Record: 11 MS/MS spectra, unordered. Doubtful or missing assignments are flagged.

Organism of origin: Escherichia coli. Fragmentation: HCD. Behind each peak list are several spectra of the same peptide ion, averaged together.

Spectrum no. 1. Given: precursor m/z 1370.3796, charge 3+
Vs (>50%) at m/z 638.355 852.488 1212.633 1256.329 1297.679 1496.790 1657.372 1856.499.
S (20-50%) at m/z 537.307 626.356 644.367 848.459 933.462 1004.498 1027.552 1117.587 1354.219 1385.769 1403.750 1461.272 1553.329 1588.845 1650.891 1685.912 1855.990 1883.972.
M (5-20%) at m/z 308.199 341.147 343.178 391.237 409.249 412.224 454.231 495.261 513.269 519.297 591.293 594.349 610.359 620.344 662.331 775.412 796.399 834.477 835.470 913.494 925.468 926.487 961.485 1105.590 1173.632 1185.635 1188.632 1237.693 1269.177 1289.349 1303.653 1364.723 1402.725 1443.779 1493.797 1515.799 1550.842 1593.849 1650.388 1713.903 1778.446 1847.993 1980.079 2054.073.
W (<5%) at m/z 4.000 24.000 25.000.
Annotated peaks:
m/z 594.349: y10++
m/z 913.494: y16++
m/z 2054.073: y18+ +VE
m/z 1027.552: y18++
m/z 1212.633: y22++
m/z 1269.177: y23++ +I
m/z 1297.679: y24++ +G
m/z 1354.219: y25++ +L
m/z 1403.750: y26++ +V
m/z 1461.272: y27++ +D
m/z 1496.790: y28++ +A
m/z 1553.329: y29++ +I
m/z 1588.845: y30++ +A
m/z 1657.372: y31++ +H
m/z 1713.903: y32++ +I
m/z 1883.972: y36++
m/z 1256.329: y36+++
m/z 1289.349: y37+++ +V
m/z 343.178: b3+ +GWV
m/z 796.399: b8+
m/z 933.462: b9+ +H
m/z 1004.498: b10+ +A
m/z 1117.587: b11+ +I
m/z 1188.632: b12+ +A
m/z 1303.653: b13+ +D
m/z 1402.725: b14+ +V
m/z 1515.799: b15+ +L
m/z 1685.912: b17+ +GI
m/z 1364.723: precursor-NH3+++
m/z 341.147: internal PDGA
m/z 454.231: internal PDGAI
m/z 591.293: internal PDGAIH
Peptide matches:
  GWVPDGAIHAIADVLGIPASDVEGVATFYSQIFRQPVGR - 0.90
Molecular formula: C188H286N50O54

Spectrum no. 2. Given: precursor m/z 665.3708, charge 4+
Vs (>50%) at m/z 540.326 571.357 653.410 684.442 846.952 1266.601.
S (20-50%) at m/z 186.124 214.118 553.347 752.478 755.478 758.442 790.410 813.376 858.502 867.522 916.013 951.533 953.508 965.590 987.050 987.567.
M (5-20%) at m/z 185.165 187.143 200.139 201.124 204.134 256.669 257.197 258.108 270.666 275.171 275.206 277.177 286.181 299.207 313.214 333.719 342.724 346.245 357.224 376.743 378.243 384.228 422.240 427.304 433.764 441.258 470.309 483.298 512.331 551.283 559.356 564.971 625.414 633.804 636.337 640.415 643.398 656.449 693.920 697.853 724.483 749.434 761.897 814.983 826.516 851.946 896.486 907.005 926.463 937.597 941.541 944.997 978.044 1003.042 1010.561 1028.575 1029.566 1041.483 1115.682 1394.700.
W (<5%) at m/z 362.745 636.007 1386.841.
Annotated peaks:
m/z 204.134: y2+ +GK
m/z 275.171: y3+ +A
m/z 422.240: y4+ +F
m/z 551.283: y5+ +E
m/z 813.376: y7+ +FD
m/z 926.463: y8+ +L
m/z 1041.483: y9+ +D
m/z 1266.601: y11+ +PQ
m/z 633.804: y11++
m/z 1394.700: y12+ +K
m/z 697.853: y12++
m/z 761.897: y13++ +K
m/z 790.410: y14++ +G
m/z 846.952: y15++ +L
m/z 564.971: y15+++
m/z 896.486: y16++ +V
m/z 636.337: y17+++ +N[+0.9840]
m/z 441.258: b4+
m/z 540.326: b5+ +V
m/z 270.666: b5++
m/z 653.410: b6+ +L
m/z 752.478: b7+ +V
m/z 376.743: b7++
m/z 186.124: y2-H2O+
m/z 944.997: y17-H2O++
m/z 858.502: b16-NH3++
m/z 512.331: a5+
m/z 625.414: a6+
m/z 724.483: a7+
m/z 214.118: internal NV
m/z 257.197: internal KK
m/z 299.207: internal LGK
m/z 427.304: internal LGKK
m/z 483.298: internal RLNV
Peptide matches:
  GRLNVLVN[+0.9840]VLGKKPQDLFDEFAGK - 0.99
Molecular formula: C121H196N32O35

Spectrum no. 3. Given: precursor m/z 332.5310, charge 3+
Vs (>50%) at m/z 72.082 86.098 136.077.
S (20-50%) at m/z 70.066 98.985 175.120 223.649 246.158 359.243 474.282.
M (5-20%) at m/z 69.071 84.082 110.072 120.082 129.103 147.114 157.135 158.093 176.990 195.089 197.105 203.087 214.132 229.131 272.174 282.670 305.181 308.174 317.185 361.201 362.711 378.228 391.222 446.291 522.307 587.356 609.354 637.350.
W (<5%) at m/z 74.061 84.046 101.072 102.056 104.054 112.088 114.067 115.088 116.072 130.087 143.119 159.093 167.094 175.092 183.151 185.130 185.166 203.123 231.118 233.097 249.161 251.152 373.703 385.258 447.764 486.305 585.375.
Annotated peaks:
m/z 175.120: y1+ +R
m/z 246.158: y2+ +A
m/z 359.243: y3+ +L
m/z 522.307: y4+ +Y
m/z 214.132: b2+ +GR
m/z 361.201: b3+ +F
m/z 474.282: b4+ +I
m/z 637.350: b5+ +Y
m/z 158.093: y1-NH3+
m/z 229.131: y2-NH3+
m/z 197.105: b2-NH3+
m/z 446.291: a4+
m/z 609.354: a5+
m/z 157.135: internal LA-CO
m/z 185.130: internal LA
m/z 86.098: imm(L/I)
m/z 112.088: imm(R-NH3)
m/z 120.082: imm(F)
m/z 136.077: imm(Y)
Peptide matches:
  GRFIYLAR - 0.99
Molecular formula: C47H74N14O10

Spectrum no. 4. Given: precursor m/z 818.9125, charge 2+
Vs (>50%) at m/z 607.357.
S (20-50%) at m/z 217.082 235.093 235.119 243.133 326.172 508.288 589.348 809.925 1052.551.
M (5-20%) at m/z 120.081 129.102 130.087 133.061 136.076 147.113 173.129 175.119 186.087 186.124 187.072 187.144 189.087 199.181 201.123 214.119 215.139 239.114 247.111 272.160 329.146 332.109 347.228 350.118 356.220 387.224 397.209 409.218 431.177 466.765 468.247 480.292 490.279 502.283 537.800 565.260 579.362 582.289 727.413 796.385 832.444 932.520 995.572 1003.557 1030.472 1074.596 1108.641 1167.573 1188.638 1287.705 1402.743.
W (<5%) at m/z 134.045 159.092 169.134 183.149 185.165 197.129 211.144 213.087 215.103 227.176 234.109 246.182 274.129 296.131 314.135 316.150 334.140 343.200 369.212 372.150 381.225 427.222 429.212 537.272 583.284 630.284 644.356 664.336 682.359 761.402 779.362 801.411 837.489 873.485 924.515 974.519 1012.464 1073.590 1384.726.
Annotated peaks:
m/z 134.045: y1+ +D
m/z 235.093: y2+ +T
m/z 350.118: y3+ +D
m/z 1030.472: y10+
m/z 239.114: b2+ +HT
m/z 409.218: b4+ +GL
m/z 508.288: b5+ +V
m/z 607.357: b6+ +V
m/z 932.520: b9+ +PLD
m/z 466.765: b9++
m/z 1003.557: b10+ +A
m/z 502.283: b10++
m/z 1074.596: b11+ +A
m/z 537.800: b11++
m/z 1188.638: b12+ +N
m/z 1287.705: b13+ +V
m/z 644.356: b13++
m/z 1402.743: b14+ +D
m/z 217.082: y2-H2O+
m/z 332.109: y3-H2O+
m/z 431.177: y4-H2O+
m/z 1012.464: y10-H2O+
m/z 490.279: b5-H2O+
m/z 589.348: b6-H2O+
m/z 1384.726: b14-H2O+
m/z 381.225: a4+
m/z 480.292: a5+
m/z 579.362: a6+
m/z 169.134: internal VP-CO
m/z 183.149: internal PL-CO
m/z 186.087: internal AN
m/z 186.124: internal NV-CO
m/z 187.072: internal DA
m/z 197.129: internal VP
m/z 211.144: internal PL
m/z 214.119: internal NV
m/z 215.103: internal VD
m/z 272.160: internal TGL
m/z 316.150: internal VDT
m/z 326.172: internal PLD
m/z 329.146: internal NVD
m/z 372.150: internal DAAN
m/z 397.209: internal PLDA
m/z 468.247: internal PLDAA
m/z 582.289: internal PLDAAN
m/z 583.284: internal PLDAAN M+1
Peptide matches:
  HTGLVVPLDAANVDTD - 0.99
Molecular formula: C70H113N19O26

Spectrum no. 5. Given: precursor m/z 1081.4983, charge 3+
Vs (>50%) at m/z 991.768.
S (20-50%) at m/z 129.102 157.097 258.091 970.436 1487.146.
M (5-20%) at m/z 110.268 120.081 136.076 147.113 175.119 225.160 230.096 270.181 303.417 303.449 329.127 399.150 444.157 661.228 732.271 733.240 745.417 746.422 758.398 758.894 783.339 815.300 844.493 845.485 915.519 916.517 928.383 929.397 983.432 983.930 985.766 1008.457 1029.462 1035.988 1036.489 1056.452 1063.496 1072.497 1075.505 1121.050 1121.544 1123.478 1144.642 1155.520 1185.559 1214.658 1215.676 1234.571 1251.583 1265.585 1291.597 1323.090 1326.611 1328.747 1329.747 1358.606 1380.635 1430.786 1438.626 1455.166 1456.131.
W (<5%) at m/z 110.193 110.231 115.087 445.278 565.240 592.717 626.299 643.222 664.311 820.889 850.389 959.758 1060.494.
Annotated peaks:
m/z 175.119: y1+ +R
m/z 565.240: y4+ +M[+15.9949]NE
m/z 664.311: y5+ +V
m/z 850.389: y6+ +W
m/z 1008.457: y8+ +GT
m/z 1123.478: y9+ +D
m/z 1251.583: y10+ +K
m/z 626.299: y10++
m/z 1380.635: y11+ +E
m/z 820.889: y13++ +FL
m/z 1035.988: y17++
m/z 1121.050: y19++ +GI
m/z 1185.559: y20++ +E
m/z 1265.585: y21++ +C[+57.0215]
m/z 1323.090: y22++ +D
m/z 1358.606: y23++ +A
m/z 1438.626: y24++ +C[+57.0215]
m/z 1487.146: y25++ +P
m/z 991.768: y25+++
m/z 1029.462: y26+++ +L
m/z 157.097: b2+ +GV
m/z 270.181: b3+ +L
m/z 1060.494: b19++
m/z 1234.571: y10-NH3+
m/z 1326.611: y23-CH4SO++
m/z 1455.166: y25-CH4SO++
m/z 129.102: a2+
m/z 1075.505: precursor-H2O+++
m/z 329.127: internal PC[+57.0215]A
m/z 444.157: internal PC[+57.0215]AD
m/z 120.081: imm(F)
m/z 1036.489: y17++ M+1
m/z 1121.544: y19++ M+1
Peptide matches:
  GVLPC[+57.0215]ADC[+57.0215]EGIETSLFLEKDGTWVM[+15.9949]NER - 0.99
Molecular formula: C138H216N36O48S3

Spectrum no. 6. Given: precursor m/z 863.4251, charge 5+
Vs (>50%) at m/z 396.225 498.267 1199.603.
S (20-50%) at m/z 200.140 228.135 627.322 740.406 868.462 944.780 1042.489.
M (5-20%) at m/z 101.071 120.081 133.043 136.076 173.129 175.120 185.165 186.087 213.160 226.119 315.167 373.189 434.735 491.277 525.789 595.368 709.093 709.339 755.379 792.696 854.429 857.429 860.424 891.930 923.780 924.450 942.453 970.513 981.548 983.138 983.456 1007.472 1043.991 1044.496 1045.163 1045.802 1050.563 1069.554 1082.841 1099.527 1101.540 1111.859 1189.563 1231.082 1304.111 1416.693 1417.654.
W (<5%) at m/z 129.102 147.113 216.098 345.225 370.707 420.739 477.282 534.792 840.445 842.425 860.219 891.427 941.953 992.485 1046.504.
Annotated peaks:
m/z 175.120: y1+ +R
m/z 345.225: y3+ +GL
m/z 595.368: y5+ +HL
m/z 857.429: y7+ +M[+15.9949]D
m/z 970.513: y8+ +I
m/z 1101.540: y18++
m/z 1304.111: y21++ +FEE
m/z 944.780: y23+++ +PQ
m/z 627.322: b6+
m/z 740.406: b7+ +L
m/z 370.707: b7++
m/z 868.462: b8+ +Q
m/z 434.735: b8++
m/z 981.548: b9+ +L
m/z 491.277: b9++
m/z 534.792: b10++ +S
m/z 1044.496: y17-NH3++
m/z 1069.554: y18-CH4SO++
m/z 1050.563: b10-H2O+
m/z 525.789: b10-H2O++
m/z 315.167: internal SLN
m/z 373.189: internal PQF
m/z 101.071: imm(Q)
m/z 120.081: imm(F)
m/z 133.043: imm(C(cam))
m/z 136.076: imm(Y)
Peptide matches:
  GRNEGILQLSLNADPQFEEPPKESYC[+57.0215]EQIIM[+15.9949]DHLGLR - 0.90
Molecular formula: C186H294N52O62S2

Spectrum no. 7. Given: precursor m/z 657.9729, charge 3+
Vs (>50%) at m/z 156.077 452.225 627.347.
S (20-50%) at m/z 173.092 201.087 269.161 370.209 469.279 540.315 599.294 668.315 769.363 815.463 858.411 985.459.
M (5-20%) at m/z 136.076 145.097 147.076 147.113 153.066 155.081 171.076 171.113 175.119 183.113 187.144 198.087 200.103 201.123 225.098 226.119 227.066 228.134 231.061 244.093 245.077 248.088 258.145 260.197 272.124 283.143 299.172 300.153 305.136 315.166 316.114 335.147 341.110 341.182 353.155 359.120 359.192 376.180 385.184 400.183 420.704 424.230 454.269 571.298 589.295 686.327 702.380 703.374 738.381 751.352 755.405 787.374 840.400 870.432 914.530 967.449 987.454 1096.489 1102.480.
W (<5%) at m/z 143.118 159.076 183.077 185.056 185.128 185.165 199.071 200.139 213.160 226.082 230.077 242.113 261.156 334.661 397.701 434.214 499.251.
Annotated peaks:
m/z 156.077: y1+ +H
m/z 269.161: y2+ +I
m/z 370.209: y3+ +T
m/z 469.279: y4+ +V
m/z 540.315: y5+ +A
m/z 627.347: y6+ +S
m/z 755.405: y7+ +Q
m/z 870.432: y8+ +N[+0.9840]
m/z 985.459: y9+ +D
m/z 225.098: b2+ +HS
m/z 353.155: b3+ +Q
m/z 452.225: b4+ +V
m/z 599.294: b5+ +F
m/z 300.153: b5++
m/z 686.327: b6+ +S
m/z 787.374: b7+ +T
m/z 858.411: b8+ +A
m/z 987.454: b9+ +E
m/z 1102.480: b10+ +D
m/z 738.381: y7-NH3+
m/z 967.449: y9-H2O+
m/z 1096.489: y10-H2O+
m/z 335.147: b3-H2O+
m/z 434.214: b4-H2O+
m/z 668.315: b6-H2O+
m/z 334.661: b6-H2O++
m/z 769.363: b7-H2O+
m/z 385.184: b7-H2O++
m/z 840.400: b8-H2O+
m/z 420.704: b8-H2O++
m/z 424.230: a4+
m/z 571.298: a5+
m/z 143.118: internal AV-CO
m/z 145.097: internal TA-CO
m/z 155.081: internal TA-H2O
m/z 159.076: internal SA
m/z 171.113: internal AV
m/z 173.092: internal TA
m/z 183.077: internal AE-H2O
m/z 183.113: internal VT-H2O
m/z 200.139: internal QV-CO
m/z 201.087: internal AE
m/z 201.123: internal VT
m/z 227.066: internal ED-H2O
m/z 228.134: internal QV
m/z 231.061: internal DN[+0.9840]
m/z 244.093: internal N[+0.9840]Q
m/z 245.077: internal ED
m/z 258.145: internal SAV
m/z 315.166: internal SQV
m/z 316.114: internal AED
m/z 359.120: internal DN[+0.9840]Q
m/z 359.192: internal SAVT
Peptide matches:
  HSQVFSTAEDN[+0.9840]QSAVTIH - 0.99
Molecular formula: C83H126N24O32

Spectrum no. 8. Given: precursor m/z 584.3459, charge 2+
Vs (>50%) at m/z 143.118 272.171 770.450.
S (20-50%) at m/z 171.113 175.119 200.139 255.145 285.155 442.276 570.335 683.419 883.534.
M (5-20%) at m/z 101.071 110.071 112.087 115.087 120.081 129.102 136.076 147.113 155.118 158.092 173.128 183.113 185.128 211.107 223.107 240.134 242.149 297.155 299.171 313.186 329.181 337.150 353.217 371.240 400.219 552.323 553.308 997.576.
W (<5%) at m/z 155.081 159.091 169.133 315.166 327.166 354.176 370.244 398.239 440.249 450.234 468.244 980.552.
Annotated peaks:
m/z 175.119: y1+ +R
m/z 272.171: y2+ +P
m/z 371.240: y3+ +V
m/z 442.276: y4+ +A
m/z 570.335: y5+ +Q
m/z 683.419: y6+ +I
m/z 770.450: y7+ +S
m/z 883.534: y8+ +L
m/z 997.576: y9+ +N
m/z 171.113: b2+ +GL
m/z 285.155: b3+ +N
m/z 398.239: b4+ +L
m/z 158.092: y1-NH3+
m/z 255.145: y2-NH3+
m/z 553.308: y5-NH3+
m/z 980.552: y9-NH3+
m/z 468.244: b5-NH3+
m/z 143.118: a2+
m/z 370.244: a4+
m/z 242.149: internal IQ
m/z 297.155: internal NLS-H2O
m/z 299.171: internal QAV
m/z 313.186: internal IQA
m/z 315.166: internal NLS
m/z 329.181: internal SIQ
m/z 400.219: internal SIQA
m/z 101.071: imm(Q)
m/z 112.087: imm(R-NH3)
Peptide matches:
  GLNLSIQAVPR - 0.99
Molecular formula: C51H90N16O15

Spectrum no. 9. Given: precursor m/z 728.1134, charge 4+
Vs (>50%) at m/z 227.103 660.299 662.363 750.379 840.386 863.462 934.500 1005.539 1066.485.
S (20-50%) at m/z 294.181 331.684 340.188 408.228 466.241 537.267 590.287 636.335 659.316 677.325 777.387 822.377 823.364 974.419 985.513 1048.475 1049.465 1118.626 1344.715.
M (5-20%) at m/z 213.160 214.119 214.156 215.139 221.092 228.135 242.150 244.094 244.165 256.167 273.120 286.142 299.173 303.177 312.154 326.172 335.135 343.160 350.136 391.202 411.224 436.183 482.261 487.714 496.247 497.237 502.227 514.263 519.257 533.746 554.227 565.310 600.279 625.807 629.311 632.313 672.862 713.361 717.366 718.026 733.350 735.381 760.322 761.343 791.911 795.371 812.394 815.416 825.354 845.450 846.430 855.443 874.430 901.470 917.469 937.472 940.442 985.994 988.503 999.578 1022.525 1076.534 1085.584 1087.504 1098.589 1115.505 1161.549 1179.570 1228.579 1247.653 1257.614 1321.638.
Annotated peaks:
m/z 303.177: y3+ +GAR
m/z 466.241: y4+ +Y
m/z 565.310: y5+ +V
m/z 662.363: y6+ +P
m/z 331.684: y6++
m/z 777.387: y7+ +D
m/z 940.442: y8+ +Y
m/z 221.092: b2+ +GY
m/z 350.136: b3+ +E
m/z 600.279: b5+ +IH
m/z 713.361: b6+ +I
m/z 1115.505: b10+
m/z 1228.579: b11+ +L
m/z 735.381: b13++ +KL
m/z 985.513: b18++
m/z 815.416: b22+++
m/z 1087.504: a10+
Peptide matches:
  GYEIHISDEALKLLSENGYDPVYGAR - 0.99
Molecular formula: C130H197N33O43

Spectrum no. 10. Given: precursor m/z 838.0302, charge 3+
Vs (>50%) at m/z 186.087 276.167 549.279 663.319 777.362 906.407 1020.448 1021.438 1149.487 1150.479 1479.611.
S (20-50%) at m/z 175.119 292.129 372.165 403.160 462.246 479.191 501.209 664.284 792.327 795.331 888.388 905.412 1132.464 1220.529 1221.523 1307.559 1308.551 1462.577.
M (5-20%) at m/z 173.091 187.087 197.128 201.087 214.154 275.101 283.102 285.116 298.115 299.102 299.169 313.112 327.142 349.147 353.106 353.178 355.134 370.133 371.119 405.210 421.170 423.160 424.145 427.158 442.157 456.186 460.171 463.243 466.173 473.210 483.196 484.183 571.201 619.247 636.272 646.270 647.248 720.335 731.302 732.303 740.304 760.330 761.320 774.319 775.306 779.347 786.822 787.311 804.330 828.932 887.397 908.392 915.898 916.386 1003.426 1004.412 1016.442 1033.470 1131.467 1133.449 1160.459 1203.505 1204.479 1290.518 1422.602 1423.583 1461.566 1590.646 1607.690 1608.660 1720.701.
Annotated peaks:
m/z 175.119: y1+ +R
m/z 276.167: y2+ +T
m/z 462.246: y3+ +W
m/z 549.279: y4+ +S
m/z 663.319: y5+ +N
m/z 777.362: y6+ +N
m/z 906.407: y7+ +E
m/z 1020.448: y8+ +N
m/z 1149.487: y9+ +E
m/z 1220.529: y10+ +A
m/z 1307.559: y11+ +S
m/z 1422.602: y12+ +N[+0.9840]
m/z 1479.611: y13+ +G
m/z 740.304: y13++
m/z 804.330: y14++ +Q
m/z 186.087: b2+ +GQ
m/z 372.165: b3+ +W
m/z 501.209: b4+ +E
m/z 792.327: b6+ +YQ
m/z 905.412: b7+ +I
m/z 1033.470: b8+ +Q
m/z 760.330: y6-NH3+
m/z 1003.426: y8-NH3+
m/z 1131.467: y9-H2O+
m/z 1132.464: y9-NH3+
m/z 1203.505: y10-NH3+
m/z 1290.518: y11-NH3+
m/z 1462.577: y13-NH3+
m/z 731.302: y13-H2O++
m/z 1590.646: y14-NH3+
m/z 795.331: y14-H2O++
m/z 915.898: y16-H2O++
m/z 916.386: y16-NH3++
m/z 483.196: b4-H2O+
m/z 484.183: b4-NH3+
m/z 647.248: b5-NH3+
m/z 774.319: b6-H2O+
m/z 775.306: b6-NH3+
m/z 887.397: b7-H2O+
m/z 888.388: b7-NH3+
m/z 1016.442: b8-NH3+
m/z 473.210: a4+
m/z 173.091: internal AE-CO
m/z 201.087: internal AE
m/z 292.129: internal YQ
m/z 299.169: internal IQG
m/z 403.160: internal EYQ-H2O
m/z 405.210: internal YQI
m/z 421.170: internal EYQ
m/z 479.191: internal WEY
m/z 187.087: b2+ M+1
m/z 463.243: y3+ M+1
m/z 1021.438: y8+ M+1
m/z 1133.449: y9-NH3+ M+1
m/z 1150.479: y9+ M+1
m/z 1221.523: y10+ M+1
m/z 1308.551: y11+ M+1
m/z 1423.583: y12+ M+1
Peptide matches:
  GQWEYQIQGN[+0.9840]SAENENNSWTR - 0.60
  GQWEYQIQGNSAEN[+0.9840]ENNSWTR - 0.35

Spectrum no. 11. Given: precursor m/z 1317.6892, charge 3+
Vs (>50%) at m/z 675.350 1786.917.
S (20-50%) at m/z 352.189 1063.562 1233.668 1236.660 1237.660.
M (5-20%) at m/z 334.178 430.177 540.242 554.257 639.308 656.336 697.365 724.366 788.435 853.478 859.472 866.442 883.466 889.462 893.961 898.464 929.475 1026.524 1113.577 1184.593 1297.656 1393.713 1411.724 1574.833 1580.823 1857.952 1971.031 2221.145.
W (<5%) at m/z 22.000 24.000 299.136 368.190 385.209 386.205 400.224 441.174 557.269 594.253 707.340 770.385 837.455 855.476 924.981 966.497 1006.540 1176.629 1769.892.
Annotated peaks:
m/z 675.350: y6+
m/z 788.435: y7+ +I
m/z 859.472: y8+ +A
m/z 1006.540: y9+ +F
m/z 1063.562: y10+ +G
m/z 1233.668: y12+ +GI
m/z 1574.833: y16+
m/z 1786.917: y18+ +PD
m/z 893.961: y18++
m/z 1857.952: y19+ +A
m/z 929.475: y19++
m/z 1971.031: y20+ +L
m/z 557.269: b7+
m/z 656.336: b8+ +V
m/z 770.385: b9+ +N
m/z 883.466: b10+ +L
m/z 1580.823: b17+
m/z 386.205: y7-NH3++
m/z 1769.892: y18-NH3+
m/z 540.242: b7-NH3+
m/z 639.308: b8-NH3+
m/z 866.442: b10-NH3+
m/z 855.476: a10+
m/z 299.136: internal PSN
m/z 430.177: internal PSNM
m/z 441.174: internal PDGGN
m/z 554.257: internal PDGGNI
Peptide matches:
  GNSGGALVNLN[+0.9840]GELIGIN[+0.9840]TAILAPDGGNIGIGFAIPSNMVK - 0.90
Molecular formula: C173H284N46O57S